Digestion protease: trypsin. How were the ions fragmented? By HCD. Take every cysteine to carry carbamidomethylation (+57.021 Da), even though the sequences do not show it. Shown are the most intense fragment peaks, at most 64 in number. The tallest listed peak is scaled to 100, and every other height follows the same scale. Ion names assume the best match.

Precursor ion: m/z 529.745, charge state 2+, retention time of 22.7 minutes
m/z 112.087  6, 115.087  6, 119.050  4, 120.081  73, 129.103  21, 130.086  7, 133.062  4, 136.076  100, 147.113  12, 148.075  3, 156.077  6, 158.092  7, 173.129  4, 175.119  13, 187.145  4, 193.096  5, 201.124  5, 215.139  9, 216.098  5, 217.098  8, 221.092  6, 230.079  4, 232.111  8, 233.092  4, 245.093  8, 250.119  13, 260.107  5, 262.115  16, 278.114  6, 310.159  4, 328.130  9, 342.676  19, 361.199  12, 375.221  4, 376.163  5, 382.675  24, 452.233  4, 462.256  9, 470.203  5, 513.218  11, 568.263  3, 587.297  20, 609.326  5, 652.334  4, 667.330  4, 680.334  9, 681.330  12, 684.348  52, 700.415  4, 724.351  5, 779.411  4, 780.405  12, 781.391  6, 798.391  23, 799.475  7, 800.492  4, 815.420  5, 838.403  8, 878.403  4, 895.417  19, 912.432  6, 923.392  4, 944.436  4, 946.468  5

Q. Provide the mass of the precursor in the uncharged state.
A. M = (m/z − 1.00728) × 2 = 1057.475 Da.

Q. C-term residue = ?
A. K, that is, lysine.

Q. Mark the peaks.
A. immonium F = 120.081 | y(1)-H2O = 129.103 | y(1)-NH3 = 130.086 | immonium Y = 136.076 | y(1) = 147.113 | a(2) = 193.096 | b(2) = 221.092 | y(3) = 375.221 | y(4) = 462.256 | y(5) = 609.326 | y(6) = 724.351 | y(7) = 838.403 | y(8) = 895.417

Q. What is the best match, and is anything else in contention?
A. YGNDFSLDK
Certainty: 99%
Probable second peptide in the scan: FNNPPEWR (2+, m/z 530.26): y(1) = 175.119 | y(2) = 361.199 | b(3) = 376.163 | y(4) = 587.297 | y(5) = 684.348 | y(6) = 798.391 | y(7) = 912.432